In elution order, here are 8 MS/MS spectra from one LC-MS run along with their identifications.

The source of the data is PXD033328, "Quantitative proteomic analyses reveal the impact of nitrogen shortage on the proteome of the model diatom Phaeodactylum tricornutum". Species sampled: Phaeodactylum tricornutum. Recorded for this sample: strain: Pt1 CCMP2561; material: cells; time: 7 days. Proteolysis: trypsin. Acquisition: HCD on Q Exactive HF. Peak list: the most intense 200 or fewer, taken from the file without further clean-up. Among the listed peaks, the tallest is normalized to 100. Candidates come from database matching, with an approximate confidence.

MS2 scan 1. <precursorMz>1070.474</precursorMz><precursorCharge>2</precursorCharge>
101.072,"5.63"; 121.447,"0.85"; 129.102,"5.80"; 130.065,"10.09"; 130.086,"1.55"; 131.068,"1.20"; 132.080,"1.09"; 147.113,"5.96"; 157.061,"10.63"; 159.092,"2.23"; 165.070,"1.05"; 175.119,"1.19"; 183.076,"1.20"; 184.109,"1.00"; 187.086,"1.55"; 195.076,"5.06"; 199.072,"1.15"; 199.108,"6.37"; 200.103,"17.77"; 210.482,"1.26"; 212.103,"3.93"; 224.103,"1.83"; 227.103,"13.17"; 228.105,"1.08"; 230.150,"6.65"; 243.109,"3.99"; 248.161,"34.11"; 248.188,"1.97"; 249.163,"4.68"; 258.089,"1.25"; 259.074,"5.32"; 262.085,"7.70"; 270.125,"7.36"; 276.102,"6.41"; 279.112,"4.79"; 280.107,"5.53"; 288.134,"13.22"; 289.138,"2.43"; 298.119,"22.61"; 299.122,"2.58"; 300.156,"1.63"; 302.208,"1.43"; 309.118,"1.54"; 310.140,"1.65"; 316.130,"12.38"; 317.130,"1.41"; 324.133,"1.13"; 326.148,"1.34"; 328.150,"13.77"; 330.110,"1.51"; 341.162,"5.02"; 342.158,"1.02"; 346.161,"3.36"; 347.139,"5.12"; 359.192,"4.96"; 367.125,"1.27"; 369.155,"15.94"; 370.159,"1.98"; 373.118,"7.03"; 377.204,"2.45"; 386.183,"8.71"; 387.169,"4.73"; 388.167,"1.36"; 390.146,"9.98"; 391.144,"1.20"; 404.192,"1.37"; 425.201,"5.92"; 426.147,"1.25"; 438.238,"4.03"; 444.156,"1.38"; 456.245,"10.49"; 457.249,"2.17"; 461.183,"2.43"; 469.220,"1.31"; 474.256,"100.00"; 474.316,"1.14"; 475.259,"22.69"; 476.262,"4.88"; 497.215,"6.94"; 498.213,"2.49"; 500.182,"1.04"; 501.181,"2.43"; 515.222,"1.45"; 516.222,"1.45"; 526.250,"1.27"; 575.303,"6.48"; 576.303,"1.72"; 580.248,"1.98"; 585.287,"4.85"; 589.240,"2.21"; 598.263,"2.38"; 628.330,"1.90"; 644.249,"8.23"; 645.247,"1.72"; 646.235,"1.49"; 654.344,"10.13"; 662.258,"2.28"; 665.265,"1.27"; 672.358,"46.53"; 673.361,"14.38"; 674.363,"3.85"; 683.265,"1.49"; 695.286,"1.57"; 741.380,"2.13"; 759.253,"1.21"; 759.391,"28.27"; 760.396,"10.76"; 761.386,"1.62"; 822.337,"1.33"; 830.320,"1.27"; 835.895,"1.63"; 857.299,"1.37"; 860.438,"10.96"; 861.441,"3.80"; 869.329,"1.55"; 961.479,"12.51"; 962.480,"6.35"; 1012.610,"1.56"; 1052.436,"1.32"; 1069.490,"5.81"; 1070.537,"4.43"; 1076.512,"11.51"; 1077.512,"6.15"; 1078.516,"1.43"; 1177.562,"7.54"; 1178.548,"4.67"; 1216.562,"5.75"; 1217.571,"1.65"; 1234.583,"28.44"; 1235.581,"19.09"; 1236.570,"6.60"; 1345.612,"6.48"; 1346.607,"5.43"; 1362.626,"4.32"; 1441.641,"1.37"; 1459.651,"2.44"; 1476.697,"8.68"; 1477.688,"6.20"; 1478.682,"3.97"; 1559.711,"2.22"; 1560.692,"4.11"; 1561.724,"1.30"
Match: EWAQM[Oxidation]NQGTDTTSPTPETK picked at isotope +2, 0.99
Peak labels: y4 at 474.256; y6 at 672.358; y2 at 248.161; y12 at 1234.583; y7 at 759.391; y4 M+1 at 475.259; b2-H2O at 298.119; y12 M+1 at 1235.581; AQ internal at 200.103; b3-H2O at 369.155; y6 M+1 at 673.361; TPE internal at 328.150; a2 at 288.134; PE internal at 227.103; y9 at 961.479; b2 at 316.130; y10 at 1076.512; y8 at 860.438; y7 M+1 at 760.396; y4-H2O at 456.245; y6-H2O at 654.344; QM[Oxidation]N internal at 390.146; WAQ internal at 386.183; y14 at 1476.697; b5-H2O at 644.249; M[Oxidation]N internal at 262.085; y11 at 1177.562; b4-H2O at 497.215; y2-H2O at 230.150; y13-NH3 at 1345.612; y5 at 575.303; QM[Oxidation] internal at 276.102; PT internal at 199.108; y9 M+1 at 962.480; y14 M+1 at 1477.688; y10 M+1 at 1077.512; y1 at 147.113; PTPE internal at 425.201; y1-H2O at 129.102; y12-H2O at 1216.562; Imm-Q at 101.072; y13-NH3 M+1 at 1346.607; AQM[Oxidation] internal at 347.139; y3-H2O at 359.192; y4 M+2 at 476.262; b3 at 387.169; y2 M+1 at 249.163; y13 at 1362.626; NQ internal at 243.109; y14 M+2 at 1478.682; y6 M+2 at 674.363; y8 M+1 at 861.441; b2-H2O M+1 at 299.122; y3 at 377.204; y14-NH3 at 1459.651; AQM[Oxidation]N internal at 461.183; a2 M+1 at 289.138; b5-CH4SO at 598.263; b5 at 662.258; Imm-W at 159.092; y15-CH4SO at 1559.711; y4-H2O M+1 at 457.249; y7-H2O at 741.380; b3-H2O M+1 at 370.159; y5 M+1 at 576.303; b5-H2O M+1 at 645.247; y12-H2O M+1 at 1217.571; TPE-H2O internal at 310.140; y1-NH3 at 130.086; b4 M+1 at 516.222; b4 at 515.222; y10 M+2 at 1078.516; b2 M+1 at 317.130; PTPET internal at 526.250; PE internal M+1 at 228.105

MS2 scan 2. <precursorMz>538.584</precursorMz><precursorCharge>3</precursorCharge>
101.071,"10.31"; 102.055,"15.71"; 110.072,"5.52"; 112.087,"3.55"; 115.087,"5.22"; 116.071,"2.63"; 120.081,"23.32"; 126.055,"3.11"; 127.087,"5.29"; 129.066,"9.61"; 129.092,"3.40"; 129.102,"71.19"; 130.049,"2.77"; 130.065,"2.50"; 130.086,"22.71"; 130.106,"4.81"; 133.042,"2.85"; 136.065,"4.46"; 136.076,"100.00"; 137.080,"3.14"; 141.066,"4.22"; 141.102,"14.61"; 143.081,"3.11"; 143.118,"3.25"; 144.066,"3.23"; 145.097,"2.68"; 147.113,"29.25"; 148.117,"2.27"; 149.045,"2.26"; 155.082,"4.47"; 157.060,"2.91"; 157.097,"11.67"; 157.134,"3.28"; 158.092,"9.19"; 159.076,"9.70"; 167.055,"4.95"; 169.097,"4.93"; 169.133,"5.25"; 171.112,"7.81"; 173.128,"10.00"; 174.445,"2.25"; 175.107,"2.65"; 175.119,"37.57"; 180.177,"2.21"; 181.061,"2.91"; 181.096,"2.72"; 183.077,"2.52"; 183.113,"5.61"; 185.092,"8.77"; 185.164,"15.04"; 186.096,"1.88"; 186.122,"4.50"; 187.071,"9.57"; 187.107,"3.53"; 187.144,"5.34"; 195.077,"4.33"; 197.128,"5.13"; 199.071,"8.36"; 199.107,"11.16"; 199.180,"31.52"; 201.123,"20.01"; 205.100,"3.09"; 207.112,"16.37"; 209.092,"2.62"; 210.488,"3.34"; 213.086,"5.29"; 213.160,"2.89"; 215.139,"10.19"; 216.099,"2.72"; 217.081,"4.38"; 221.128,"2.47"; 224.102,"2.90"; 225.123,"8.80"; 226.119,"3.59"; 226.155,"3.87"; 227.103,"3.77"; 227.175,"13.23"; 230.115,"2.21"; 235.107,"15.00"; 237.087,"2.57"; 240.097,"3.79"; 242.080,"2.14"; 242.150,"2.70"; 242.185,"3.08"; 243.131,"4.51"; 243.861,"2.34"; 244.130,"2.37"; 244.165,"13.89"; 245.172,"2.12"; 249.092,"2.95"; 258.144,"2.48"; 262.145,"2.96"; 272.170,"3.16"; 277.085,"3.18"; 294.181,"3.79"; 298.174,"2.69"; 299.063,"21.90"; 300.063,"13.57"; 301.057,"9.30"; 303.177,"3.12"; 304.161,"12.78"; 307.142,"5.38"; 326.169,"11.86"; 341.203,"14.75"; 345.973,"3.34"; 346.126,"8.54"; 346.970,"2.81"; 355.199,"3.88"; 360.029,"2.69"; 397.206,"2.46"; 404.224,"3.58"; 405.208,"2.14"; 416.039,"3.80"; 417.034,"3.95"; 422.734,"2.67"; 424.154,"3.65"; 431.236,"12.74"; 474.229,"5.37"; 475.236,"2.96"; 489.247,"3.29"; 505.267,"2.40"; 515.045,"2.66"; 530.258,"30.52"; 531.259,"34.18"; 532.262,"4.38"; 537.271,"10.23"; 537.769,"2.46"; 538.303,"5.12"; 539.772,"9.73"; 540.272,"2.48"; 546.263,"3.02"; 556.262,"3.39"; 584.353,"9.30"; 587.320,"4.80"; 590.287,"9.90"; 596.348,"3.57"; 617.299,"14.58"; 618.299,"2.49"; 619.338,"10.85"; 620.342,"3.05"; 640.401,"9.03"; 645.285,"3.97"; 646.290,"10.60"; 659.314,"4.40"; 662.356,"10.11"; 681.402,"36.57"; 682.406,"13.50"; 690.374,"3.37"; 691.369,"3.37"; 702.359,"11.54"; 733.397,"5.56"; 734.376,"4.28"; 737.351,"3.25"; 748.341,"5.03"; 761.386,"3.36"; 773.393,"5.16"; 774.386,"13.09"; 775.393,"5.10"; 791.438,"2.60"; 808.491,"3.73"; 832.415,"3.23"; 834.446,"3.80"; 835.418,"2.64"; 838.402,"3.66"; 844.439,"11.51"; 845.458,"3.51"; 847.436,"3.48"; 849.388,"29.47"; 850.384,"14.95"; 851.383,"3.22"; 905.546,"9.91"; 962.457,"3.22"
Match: M[Oxidation]EFSEEYPSRPPK picked at isotope +1, 0.98
Peak labels: Imm-Y at 136.076; y1-H2O at 129.102; y6 at 681.402; y1 at 147.113; Imm-F at 120.081; y1-NH3 at 130.086; Imm-E at 102.055; y6++ at 341.203; y2 at 244.165; y6 M+1 at 682.406; y5 at 584.353; SEE internal at 346.126; y3++ at 171.112; b2-CH4SO at 213.086; y2-H2O at 226.155; b3 at 424.154; Imm-R-NH3 at 112.087; b2 at 277.085; Imm-Y M+1 at 137.080; a2 at 249.092; y7++ at 422.734; y1 M+1 at 148.117

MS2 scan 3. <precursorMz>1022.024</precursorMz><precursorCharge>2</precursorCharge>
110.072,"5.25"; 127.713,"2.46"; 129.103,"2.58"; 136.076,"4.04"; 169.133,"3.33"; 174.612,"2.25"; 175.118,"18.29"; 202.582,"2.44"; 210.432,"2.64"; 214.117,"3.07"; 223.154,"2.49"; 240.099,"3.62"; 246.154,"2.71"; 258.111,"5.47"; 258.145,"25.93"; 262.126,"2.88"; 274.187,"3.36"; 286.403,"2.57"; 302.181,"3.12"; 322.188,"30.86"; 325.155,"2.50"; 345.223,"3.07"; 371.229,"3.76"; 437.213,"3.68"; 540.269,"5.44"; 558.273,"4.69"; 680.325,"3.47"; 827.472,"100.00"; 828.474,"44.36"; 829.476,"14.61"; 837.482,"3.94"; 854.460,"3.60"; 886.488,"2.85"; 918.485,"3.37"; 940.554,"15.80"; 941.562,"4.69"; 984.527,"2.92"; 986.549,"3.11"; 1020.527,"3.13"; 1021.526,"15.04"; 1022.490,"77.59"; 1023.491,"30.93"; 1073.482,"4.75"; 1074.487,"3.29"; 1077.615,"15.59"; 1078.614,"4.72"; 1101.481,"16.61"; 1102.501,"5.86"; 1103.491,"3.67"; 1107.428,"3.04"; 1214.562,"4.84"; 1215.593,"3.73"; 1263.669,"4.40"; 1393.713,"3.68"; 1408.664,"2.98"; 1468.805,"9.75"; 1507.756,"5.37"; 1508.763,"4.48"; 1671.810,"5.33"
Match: SGLLYDEGEHIPGSAAVVAR picked at isotope +2, 0.99
Peak labels: y9 at 827.472; y9 M+1 at 828.474; b3 at 258.145; y1 at 175.118; b10 at 1101.481; y10 at 940.554; y11 at 1077.615; y9 M+2 at 829.476; y15 at 1507.756; Imm-H at 110.072; b11 at 1214.562; a10 at 1073.482; y11 M+1 at 1078.614; y10 M+1 at 941.562; y15 M+1 at 1508.763; y13 at 1263.669; Imm-Y at 136.076; b4 at 371.229; GEHI internal at 437.213; a10 M+1 at 1074.487; y3 at 345.223; y2 at 246.154

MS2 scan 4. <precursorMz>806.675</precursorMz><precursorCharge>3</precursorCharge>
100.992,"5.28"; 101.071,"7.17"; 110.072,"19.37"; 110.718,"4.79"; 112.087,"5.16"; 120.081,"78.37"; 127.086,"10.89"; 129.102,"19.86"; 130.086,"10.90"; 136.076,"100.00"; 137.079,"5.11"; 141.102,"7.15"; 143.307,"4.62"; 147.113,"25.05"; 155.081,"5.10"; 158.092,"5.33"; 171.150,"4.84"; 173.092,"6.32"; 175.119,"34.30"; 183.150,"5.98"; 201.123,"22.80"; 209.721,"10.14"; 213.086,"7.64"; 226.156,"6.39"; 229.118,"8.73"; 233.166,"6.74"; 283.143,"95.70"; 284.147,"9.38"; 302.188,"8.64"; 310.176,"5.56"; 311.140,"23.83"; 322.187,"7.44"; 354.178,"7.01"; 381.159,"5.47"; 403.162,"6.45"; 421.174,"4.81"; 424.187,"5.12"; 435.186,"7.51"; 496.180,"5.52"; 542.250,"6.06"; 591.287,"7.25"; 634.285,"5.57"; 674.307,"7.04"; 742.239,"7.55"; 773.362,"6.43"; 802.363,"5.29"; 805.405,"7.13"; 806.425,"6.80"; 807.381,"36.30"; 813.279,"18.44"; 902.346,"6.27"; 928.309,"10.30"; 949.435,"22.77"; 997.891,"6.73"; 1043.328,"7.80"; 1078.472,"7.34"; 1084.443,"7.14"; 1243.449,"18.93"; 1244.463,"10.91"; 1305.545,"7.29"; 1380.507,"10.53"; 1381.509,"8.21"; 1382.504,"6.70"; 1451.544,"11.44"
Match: YFIGDQQIAHSLDDASC[Carbamidomethyl]C[Carbamidomethyl]C[Carbamidomethyl]R picked at isotope +2, 0.85 or other, 0.15
Peak labels: Imm-Y at 136.076; a2 at 283.143; Imm-F at 120.081; y1 at 175.119; b2 at 311.140; SL internal at 201.123; Imm-H at 110.072; y10 at 1243.449; y6 at 813.279; y12 at 1451.544; y10 M+1 at 1244.463; y11 at 1380.507; y7 at 928.309; a2 M+1 at 284.147; LD internal at 229.118; y11 M+1 at 1381.509; y8 at 1043.328; y5 at 742.239; IAH internal at 322.187; Imm-Q at 101.071; y11 M+2 at 1382.504; y1-NH3 at 158.092; b14++ at 802.363; Imm-R-NH3 at 112.087; Imm-Y M+1 at 137.079

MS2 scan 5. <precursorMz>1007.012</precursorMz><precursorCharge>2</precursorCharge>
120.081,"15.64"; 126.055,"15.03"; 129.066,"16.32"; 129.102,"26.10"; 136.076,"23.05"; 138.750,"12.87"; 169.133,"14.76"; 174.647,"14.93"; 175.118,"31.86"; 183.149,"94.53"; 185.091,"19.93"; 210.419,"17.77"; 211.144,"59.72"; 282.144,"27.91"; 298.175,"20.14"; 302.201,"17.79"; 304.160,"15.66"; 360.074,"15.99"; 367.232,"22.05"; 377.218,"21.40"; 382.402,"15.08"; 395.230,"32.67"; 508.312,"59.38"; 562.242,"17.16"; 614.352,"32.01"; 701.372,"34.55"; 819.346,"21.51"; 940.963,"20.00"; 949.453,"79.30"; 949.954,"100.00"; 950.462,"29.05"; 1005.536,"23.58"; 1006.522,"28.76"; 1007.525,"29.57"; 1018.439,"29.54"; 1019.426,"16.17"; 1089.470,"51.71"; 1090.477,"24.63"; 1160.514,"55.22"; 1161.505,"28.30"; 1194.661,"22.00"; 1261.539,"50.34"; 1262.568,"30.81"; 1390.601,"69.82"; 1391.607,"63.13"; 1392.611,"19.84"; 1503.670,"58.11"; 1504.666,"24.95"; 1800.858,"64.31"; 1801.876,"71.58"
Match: LPPSLLETAAAQQEEEER picked at isotope +2, 0.99
Peak labels: y17++ M+1 at 949.954; a2 at 183.149; y17++ at 949.453; y16 M+1 at 1801.876; y12 at 1390.601; y16 at 1800.858; y12 M+1 at 1391.607; b2 at 211.144; b5 at 508.312; y13 at 1503.670; y10 at 1160.514; y9 at 1089.470; b4 at 395.230; y1 at 175.118; y8 at 1018.439; y17++ M+2 at 950.462; PPS internal at 282.144; y13 M+1 at 1504.666; y9 M+1 at 1090.477; a4 at 367.232; y6 at 819.346; b4-H2O at 377.218; PSL internal at 298.175; PS internal at 185.091; y12 M+2 at 1392.611; y4 at 562.242; y2 at 304.160

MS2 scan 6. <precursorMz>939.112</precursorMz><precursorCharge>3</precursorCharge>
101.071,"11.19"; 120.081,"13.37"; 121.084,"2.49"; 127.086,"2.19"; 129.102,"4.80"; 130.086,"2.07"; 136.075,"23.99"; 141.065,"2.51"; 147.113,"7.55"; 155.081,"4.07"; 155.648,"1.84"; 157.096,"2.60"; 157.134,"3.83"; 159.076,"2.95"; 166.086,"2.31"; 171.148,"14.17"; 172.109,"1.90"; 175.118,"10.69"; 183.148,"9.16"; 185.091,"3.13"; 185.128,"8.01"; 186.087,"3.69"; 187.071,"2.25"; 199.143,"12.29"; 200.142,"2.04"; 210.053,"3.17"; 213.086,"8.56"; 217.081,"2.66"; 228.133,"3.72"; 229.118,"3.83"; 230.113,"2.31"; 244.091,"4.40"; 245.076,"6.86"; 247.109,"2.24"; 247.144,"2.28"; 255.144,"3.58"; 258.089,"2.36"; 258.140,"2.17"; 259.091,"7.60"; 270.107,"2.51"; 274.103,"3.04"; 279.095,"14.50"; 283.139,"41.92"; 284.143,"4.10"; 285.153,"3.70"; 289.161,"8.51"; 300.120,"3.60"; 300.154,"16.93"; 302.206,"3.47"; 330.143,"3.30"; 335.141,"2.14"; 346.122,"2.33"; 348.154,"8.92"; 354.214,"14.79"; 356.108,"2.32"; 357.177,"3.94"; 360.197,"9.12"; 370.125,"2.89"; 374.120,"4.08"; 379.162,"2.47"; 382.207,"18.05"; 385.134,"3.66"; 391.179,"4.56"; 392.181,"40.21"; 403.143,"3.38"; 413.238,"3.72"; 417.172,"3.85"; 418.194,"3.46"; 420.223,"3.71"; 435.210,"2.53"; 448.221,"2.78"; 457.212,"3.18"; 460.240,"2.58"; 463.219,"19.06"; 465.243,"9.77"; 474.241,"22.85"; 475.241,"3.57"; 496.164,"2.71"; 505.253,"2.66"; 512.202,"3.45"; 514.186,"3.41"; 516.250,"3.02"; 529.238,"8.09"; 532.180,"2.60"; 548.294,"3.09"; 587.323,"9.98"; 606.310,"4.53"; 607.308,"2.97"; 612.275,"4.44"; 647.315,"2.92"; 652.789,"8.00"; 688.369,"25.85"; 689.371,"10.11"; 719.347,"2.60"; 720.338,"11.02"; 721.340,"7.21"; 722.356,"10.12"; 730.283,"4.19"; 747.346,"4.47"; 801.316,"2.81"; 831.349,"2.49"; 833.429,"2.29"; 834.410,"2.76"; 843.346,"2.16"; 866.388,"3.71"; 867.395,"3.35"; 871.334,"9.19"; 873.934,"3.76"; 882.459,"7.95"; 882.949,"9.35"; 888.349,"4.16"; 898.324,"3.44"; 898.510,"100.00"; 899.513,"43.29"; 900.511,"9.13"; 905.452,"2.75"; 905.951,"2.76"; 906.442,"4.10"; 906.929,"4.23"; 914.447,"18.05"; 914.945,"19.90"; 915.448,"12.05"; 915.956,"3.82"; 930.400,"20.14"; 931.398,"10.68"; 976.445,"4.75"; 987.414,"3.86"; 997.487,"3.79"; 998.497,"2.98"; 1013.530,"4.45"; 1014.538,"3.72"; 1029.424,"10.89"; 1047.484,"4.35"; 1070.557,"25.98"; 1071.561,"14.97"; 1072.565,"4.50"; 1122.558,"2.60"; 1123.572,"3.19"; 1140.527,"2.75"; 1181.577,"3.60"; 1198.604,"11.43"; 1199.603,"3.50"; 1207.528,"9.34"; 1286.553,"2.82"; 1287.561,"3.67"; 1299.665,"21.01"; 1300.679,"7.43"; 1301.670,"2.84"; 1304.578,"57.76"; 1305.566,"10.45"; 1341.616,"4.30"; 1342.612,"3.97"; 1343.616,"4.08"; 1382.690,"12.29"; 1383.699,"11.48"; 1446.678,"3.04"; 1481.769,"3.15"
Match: GTDEEENLVPGQVM[Oxidation]TQGDPITINANR picked at isotope +1, 0.99
Peak labels: y8 at 898.510; y8 M+1 at 899.513; PGQ internal at 283.139; y10 at 1070.557; y6 at 688.369; y4 at 474.241; y12 at 1299.665; y17++ M+1 at 914.945; VPGQ internal at 382.207; y17++ at 914.447; y10 M+1 at 1071.561; y13-CH4SO at 1382.690; y17++ M+2 at 915.448; y13-CH4SO M+1 at 1383.699; y11 at 1198.604; Imm-Q at 101.071; y1 at 175.118; y6 M+1 at 689.371; y5 at 587.323; b8-NH3 at 871.334; y8 M+2 at 900.511; y3 at 360.197; y2 at 289.161; PGQVM[Oxidation] internal at 529.238; y12 M+1 at 1300.679; y10 M+2 at 1072.565; y9 at 1013.530; b8 at 888.349; PGQ internal M+1 at 284.143; DEE internal at 374.120; ENL internal at 357.177; b9 at 987.414; y17++ M+3 at 915.956; y9 M+1 at 1014.538; GQV internal at 285.153; b4-H2O at 385.134; y11-NH3 at 1181.577; y4 M+1 at 475.241; y11 M+1 at 1199.603; b4 at 403.143; y4-NH3 at 457.212; y14-CH4SO at 1481.769; y13 at 1446.678; b3 at 274.103; b2 at 159.076; y17-H2O++ M+1 at 905.951; y17-H2O++ at 905.452; b5 at 532.180; GDP internal at 270.107; b2-H2O at 141.065; TDE internal at 346.122; DEE-H2O internal at 356.108

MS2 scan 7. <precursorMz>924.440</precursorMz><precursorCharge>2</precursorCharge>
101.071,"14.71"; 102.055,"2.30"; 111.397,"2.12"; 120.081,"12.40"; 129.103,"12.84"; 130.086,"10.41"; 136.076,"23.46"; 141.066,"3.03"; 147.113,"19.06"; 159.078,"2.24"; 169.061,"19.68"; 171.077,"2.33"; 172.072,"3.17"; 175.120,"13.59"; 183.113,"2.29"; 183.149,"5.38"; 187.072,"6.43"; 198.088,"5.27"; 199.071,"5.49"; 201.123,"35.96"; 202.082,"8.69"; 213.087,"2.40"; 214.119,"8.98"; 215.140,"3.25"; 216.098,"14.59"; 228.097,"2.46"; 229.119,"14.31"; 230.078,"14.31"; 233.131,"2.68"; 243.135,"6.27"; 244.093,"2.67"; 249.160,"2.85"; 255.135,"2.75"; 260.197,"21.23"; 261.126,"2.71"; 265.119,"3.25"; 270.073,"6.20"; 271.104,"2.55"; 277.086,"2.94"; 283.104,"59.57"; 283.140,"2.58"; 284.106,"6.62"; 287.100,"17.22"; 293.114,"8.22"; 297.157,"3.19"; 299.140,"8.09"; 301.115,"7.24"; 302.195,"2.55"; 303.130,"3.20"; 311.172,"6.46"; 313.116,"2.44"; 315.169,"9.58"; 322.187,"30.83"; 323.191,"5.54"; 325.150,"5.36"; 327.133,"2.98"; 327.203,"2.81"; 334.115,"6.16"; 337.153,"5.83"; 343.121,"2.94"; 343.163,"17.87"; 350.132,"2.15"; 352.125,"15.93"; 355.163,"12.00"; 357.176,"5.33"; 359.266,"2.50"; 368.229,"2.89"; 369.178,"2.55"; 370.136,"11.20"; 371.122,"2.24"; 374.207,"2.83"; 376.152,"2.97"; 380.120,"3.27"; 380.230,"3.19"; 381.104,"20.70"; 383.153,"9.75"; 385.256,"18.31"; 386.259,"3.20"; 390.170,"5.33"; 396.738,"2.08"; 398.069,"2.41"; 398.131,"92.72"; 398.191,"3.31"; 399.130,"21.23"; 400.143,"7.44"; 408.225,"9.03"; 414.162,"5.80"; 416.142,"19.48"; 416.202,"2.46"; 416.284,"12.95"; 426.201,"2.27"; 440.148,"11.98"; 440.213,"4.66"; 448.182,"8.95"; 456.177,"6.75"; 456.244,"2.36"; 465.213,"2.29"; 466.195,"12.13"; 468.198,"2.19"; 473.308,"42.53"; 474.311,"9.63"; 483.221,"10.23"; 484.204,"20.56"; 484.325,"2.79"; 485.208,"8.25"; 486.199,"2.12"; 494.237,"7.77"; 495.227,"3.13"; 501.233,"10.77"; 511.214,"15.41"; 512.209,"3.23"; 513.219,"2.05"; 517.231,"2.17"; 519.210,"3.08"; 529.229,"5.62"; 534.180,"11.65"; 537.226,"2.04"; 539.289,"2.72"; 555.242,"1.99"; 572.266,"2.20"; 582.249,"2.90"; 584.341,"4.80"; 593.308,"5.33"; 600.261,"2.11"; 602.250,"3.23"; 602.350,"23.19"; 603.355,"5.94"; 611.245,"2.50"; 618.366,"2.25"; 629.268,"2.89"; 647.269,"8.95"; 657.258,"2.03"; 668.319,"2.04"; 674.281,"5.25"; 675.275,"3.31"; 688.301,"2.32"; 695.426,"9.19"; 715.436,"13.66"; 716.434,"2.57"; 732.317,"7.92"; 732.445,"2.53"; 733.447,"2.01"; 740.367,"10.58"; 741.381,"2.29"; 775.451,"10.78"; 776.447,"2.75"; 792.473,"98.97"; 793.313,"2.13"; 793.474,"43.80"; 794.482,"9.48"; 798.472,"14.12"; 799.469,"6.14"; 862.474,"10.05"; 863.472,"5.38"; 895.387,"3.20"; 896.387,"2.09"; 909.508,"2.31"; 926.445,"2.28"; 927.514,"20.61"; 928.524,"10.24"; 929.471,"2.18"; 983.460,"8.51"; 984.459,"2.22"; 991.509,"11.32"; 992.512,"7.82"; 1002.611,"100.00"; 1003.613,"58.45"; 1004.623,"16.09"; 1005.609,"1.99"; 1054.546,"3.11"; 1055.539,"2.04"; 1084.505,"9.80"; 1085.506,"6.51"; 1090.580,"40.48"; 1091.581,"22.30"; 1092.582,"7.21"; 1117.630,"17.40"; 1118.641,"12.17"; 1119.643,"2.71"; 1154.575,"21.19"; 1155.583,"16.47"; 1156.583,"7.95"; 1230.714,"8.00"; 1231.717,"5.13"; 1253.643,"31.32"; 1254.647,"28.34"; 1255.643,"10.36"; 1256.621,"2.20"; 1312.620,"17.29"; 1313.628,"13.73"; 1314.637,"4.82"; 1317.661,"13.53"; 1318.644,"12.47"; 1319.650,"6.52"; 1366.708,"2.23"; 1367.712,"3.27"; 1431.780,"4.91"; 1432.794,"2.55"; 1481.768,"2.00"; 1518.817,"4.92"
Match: EGNDLYYEM[Oxidation]IEGGVIK picked at isotope +2, 0.99
Peak labels: b4-H2O at 398.131; b3-H2O at 283.104; y5 at 473.308; y10-CH4SO at 1090.580; y11-CH4SO at 1253.643; y11-CH4SO M+1 at 1254.647; Imm-Y at 136.076; y6 at 602.350; y10-CH4SO M+1 at 1091.581; y2 at 260.197; b4-H2O M+1 at 399.130; y10 at 1154.575; y9-CH4SO at 927.514; b2-H2O at 169.061; b4 at 416.142; y1 at 147.113; NDL internal at 343.163; GND internal at 287.100; y10 M+1 at 1155.583; b5-H2O at 511.214; y8-CH4SO at 798.472; y7 at 715.436; y4 at 416.284; y1-H2O at 129.103; YEM[Oxidation] internal at 440.148; y9 at 991.509; a5 at 501.233; y1-NH3 at 130.086; y11-CH4SO M+2 at 1255.643; y9-CH4SO M+1 at 928.524; y8 at 862.474; y5 M+1 at 474.311; GGV internal at 214.119; y10 M+2 at 1156.583; y9 M+1 at 992.512; b3 at 301.115; y10-CH4SO M+2 at 1092.582; YYE internal at 456.177; b3-H2O M+1 at 284.106; b2 at 187.072; y8-CH4SO M+1 at 799.469; y6 M+1 at 603.355; b5 at 529.229; y8 M+1 at 863.472; IEGG internal at 357.176; EM[Oxidation]I internal at 390.170; b6-H2O at 674.281; y6-H2O at 584.341; EM[Oxidation]IE internal at 519.210; GGVI internal at 327.203; EGG internal at 244.093; y7 M+1 at 716.434; y3 at 359.266; a1 at 102.055; a2 at 159.078; DLYY internal at 555.242

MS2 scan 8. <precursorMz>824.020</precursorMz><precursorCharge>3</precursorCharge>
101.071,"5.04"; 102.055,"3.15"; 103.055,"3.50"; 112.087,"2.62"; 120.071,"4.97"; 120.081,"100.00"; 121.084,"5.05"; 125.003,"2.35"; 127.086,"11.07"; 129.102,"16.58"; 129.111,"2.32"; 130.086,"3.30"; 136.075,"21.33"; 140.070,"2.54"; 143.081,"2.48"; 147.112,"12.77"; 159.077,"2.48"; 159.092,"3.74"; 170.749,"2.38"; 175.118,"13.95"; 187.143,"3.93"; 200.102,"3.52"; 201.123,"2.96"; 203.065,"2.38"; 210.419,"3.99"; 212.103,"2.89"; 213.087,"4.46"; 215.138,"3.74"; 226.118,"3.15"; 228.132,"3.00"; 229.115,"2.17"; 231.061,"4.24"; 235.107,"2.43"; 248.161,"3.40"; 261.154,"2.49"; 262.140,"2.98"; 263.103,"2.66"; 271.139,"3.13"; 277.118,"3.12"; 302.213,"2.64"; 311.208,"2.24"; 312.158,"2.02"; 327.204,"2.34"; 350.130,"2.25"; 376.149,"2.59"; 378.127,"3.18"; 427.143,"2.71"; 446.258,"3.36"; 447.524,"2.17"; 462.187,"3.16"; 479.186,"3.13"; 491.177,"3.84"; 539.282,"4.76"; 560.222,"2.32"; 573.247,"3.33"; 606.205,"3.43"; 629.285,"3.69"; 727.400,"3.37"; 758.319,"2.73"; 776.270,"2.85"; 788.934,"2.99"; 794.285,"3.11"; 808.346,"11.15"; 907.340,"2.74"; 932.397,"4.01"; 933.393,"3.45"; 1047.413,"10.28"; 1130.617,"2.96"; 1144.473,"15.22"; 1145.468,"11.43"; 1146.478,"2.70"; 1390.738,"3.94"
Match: SDFEEDALAAQFPDYDDYQTK picked at isotope +2, 0.98
Peak labels: Imm-F at 120.081; Imm-Y at 136.075; y1-H2O at 129.102; y9 at 1144.473; y1 at 147.112; y9 M+1 at 1145.468; y8 at 1047.413; Imm-F M+1 at 121.084; Imm-Q at 101.071; y4 at 539.282; PD internal at 213.087; DD internal at 231.061; y7 at 932.397; PDYD internal at 491.177; AQ internal at 200.102; y7 M+1 at 933.393; PDYDD internal at 606.205; y2 at 248.161; y1-NH3 at 130.086; Imm-E at 102.055; AAQ internal at 271.139; b4 at 479.186; FE internal at 277.118; b7 at 794.285; b7-H2O at 776.270; y9 M+2 at 1146.478; DF internal at 263.103; PDY internal at 376.149; AA internal at 143.081; DF-CO internal at 235.107; b2 at 203.065; ALAA internal at 327.204; b3 at 350.130